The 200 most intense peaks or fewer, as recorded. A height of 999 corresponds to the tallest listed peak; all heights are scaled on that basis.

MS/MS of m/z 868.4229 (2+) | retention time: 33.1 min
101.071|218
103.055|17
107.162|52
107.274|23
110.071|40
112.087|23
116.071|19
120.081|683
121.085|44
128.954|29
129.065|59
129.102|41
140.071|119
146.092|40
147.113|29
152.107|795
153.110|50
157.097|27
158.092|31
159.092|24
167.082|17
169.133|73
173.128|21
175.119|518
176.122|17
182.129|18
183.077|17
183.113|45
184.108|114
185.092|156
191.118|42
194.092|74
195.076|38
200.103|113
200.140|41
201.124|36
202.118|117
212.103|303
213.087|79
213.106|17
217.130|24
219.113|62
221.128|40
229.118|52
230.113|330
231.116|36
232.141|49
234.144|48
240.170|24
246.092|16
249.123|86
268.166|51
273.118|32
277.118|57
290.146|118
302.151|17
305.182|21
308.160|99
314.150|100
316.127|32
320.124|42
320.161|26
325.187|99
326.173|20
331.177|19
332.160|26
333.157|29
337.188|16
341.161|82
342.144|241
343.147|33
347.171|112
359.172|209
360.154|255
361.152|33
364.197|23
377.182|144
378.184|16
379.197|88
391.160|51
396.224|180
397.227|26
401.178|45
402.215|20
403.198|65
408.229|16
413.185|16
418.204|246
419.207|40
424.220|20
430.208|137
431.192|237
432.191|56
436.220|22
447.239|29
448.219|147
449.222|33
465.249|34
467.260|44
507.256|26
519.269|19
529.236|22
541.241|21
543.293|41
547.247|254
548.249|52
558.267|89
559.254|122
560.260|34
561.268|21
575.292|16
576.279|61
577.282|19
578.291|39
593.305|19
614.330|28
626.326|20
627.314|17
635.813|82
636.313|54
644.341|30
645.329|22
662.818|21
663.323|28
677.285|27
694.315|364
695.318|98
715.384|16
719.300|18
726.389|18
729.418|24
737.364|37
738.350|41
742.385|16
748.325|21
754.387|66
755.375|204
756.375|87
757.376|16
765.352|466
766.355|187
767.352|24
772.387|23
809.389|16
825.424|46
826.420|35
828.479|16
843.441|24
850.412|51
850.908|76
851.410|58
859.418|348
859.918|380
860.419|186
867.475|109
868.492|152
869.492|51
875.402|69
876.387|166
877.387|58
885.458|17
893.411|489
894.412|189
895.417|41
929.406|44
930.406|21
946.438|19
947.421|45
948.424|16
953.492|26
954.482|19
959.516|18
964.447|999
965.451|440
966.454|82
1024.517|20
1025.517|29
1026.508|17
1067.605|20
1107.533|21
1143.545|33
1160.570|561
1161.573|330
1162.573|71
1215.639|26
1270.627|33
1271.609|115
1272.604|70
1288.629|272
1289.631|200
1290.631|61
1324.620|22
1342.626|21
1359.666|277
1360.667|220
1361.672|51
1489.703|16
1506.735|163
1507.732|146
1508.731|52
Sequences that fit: {"QTFAQK(cr)AQAFEQDR": "high, 99%"}
PTMs: crotonylation on K6
Mass error: -0.7 ppm
Bonds covered: 12 of 13
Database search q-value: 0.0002
Protein match: Chaperone protein Skp (skp, P0AEU9)
Protein positions: 92-105
Neutral mass: 1734.831 Da
Fragment matches: 175.119 y_1 +R; 290.146 y_2 +D; 418.204 y_3 +Q; 547.247 y_4 +E; 694.315 y_5 +F; 765.352 y_6 +A; 893.411 y_7 +Q; 964.447 y_8 +A; 1160.570 y_9 +K(cr); 1288.629 y_10 +Q; 1359.666 y_11 +A; 1506.735 y_12 +F; 230.113 b_2 +QT; 377.182 b_3 +F; 448.219 b_4 +A; 576.279 b_5 +Q; 843.441 b_7 +K(cr)A; 158.092 y_1-NH3; 273.118 y_2-NH3; 401.178 y_3-NH3; 529.236 y_4-H2O; 677.285 y_5-NH3; 748.325 y_6-NH3; 875.402 y_7-H2O; 876.387 y_7-NH3; 946.438 y_8-H2O; 947.421 y_8-NH3; 1143.545 y_9-NH3; 1270.627 y_10-H2O; 1271.609 y_10-NH3; 635.813 y_10-H2O²⁺; 1489.703 y_12-NH3; 212.103 b_2-H2O; 213.087 b_2-NH3; 359.172 b_3-H2O; 360.154 b_3-NH3; 430.208 b_4-H2O; 431.192 b_4-NH3; 558.267 b_5-H2O; 559.254 b_5-NH3; 754.387 b_6-H2O; 755.375 b_6-NH3; 825.424 b_7-H2O; 953.492 b_8-H2O; 1024.517 b_9-H2O; 101.071 a_1; 202.118 a_2; 859.418 precursor-H2O²⁺; 191.118 internal FA-CO; 200.103 internal AQ; 219.113 internal FA; 221.128 internal TF-CO; 240.170 internal K(cr)A-CO; 249.123 internal TF; 268.166 internal K(cr)A; 277.118 internal FE; 302.151 internal TFA-H2O; 320.161 internal TFA; 325.187 internal QK(cr); 347.171 internal FAQ; 396.224 internal AQK(cr); 467.260 internal AQK(cr)A; 543.293 internal FAQK(cr); 112.087 immonium R-NH3; 120.081 immonium F; 121.085 immonium F isotope; 176.122 y_1 isotope; 213.106 b_2-H2O isotope; 231.116 b_2 isotope; 378.184 b_3 isotope; 397.227 internal AQK(cr) isotope; 419.207 y_3 isotope; 432.191 b_4-NH3 isotope; 449.222 b_4 isotope; 548.249 y_4 isotope; 560.260 b_5-NH3 isotope; 561.268 b_5-NH3 2nd isotope; 577.282 b_5 isotope; 636.313 y_10-H2O²⁺ isotope; 695.318 y_5 isotope; 756.375 b_6-NH3 isotope; 757.376 b_6-NH3 2nd isotope; 766.355 y_6 isotope; 767.352 y_6 2nd isotope; 826.420 b_7-H2O isotope; 859.918 precursor-H2O²⁺ isotope; 860.419 precursor-H2O²⁺ 2nd isotope; 877.387 y_7-NH3 isotope; 894.412 y_7 isotope; 895.417 y_7 2nd isotope; 948.424 y_8-NH3 isotope; 965.451 y_8 isotope; 966.454 y_8 2nd isotope; 1161.573 y_9 isotope; 1162.573 y_9 2nd isotope; 1272.604 y_10-NH3 isotope; 1289.631 y_10 isotope; 1290.631 y_10 2nd isotope; 1360.667 y_11 isotope; 1361.672 y_11 2nd isotope; 1507.732 y_12 isotope; 1508.731 y_12 2nd isotope

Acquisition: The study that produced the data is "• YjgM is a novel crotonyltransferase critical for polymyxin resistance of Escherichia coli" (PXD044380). The sample is from Escherichia coli. Recorded for this sample: material: whole-cell protein; genotype: wild type; extract: crotonyl-lysine peptide enrichment. Digestion enzyme: trypsin. The spectra come from Q Exactive, and fragmentation was by HCD.